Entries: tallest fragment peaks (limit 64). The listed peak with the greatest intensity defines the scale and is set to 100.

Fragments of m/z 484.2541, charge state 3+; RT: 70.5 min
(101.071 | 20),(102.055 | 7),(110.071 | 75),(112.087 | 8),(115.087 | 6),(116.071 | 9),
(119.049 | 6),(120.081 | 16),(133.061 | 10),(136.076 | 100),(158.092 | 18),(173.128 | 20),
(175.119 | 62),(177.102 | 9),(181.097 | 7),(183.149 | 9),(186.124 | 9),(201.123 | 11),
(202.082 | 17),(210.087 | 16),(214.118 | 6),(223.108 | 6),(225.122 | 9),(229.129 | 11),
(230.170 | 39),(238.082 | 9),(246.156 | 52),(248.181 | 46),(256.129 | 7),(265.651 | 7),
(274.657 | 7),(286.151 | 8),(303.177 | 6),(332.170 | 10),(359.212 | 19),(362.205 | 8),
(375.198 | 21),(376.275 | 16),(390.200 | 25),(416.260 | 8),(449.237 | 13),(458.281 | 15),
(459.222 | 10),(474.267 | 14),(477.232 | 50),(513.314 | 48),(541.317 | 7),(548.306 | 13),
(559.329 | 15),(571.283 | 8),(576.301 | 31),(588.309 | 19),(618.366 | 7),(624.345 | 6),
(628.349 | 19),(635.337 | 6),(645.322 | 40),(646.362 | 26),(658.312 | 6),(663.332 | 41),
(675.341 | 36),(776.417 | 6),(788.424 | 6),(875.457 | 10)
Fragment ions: 175.119 y1 +R, 246.156 y2 +A, 375.198 y3 +E, 474.267 y4 +V, 588.309 y5 +N, 675.341 y6 +S, 788.424 y7 +L, 875.457 y8 +S, 390.200 b1 +(tmt)-C(cam), 477.232 b2 +S, 576.301 b3 +V, 663.332 b4 +S, 776.417 b5 +L, 158.092 y1-NH3, 229.129 y2-NH3, 571.283 y5-NH3, 658.312 y6-NH3, 459.222 b2-H2O, 645.322 b4-H2O, 362.205 a1, 449.237 a2, 548.306 a3, 635.337 a4, 173.128 int. SL-CO, 186.124 int. NV-CO, 201.123 int. SL, 202.082 int. SN, 214.118 int. NV, 102.055 immonium E, 112.087 immonium R-NH3, 230.170 whole tag
Proposed sequence: (tmt)-C(cam)SVSLSNVEAR
How sure: confident, 99%
Modified residues: a TMT 6/10/11-plex tag on the N-terminus and carbamidomethylation on C1
Calculated monoisotopic mass: 1449.7449 Da
Matched intensity: 52%
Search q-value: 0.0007
Organism: Mus musculus
Order not shown by the fragments: none

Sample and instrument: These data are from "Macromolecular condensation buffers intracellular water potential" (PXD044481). Origin (species): Mus musculus. Digested with trypsin. Precursors were fragmented using HCD; instrument: Q Exactive.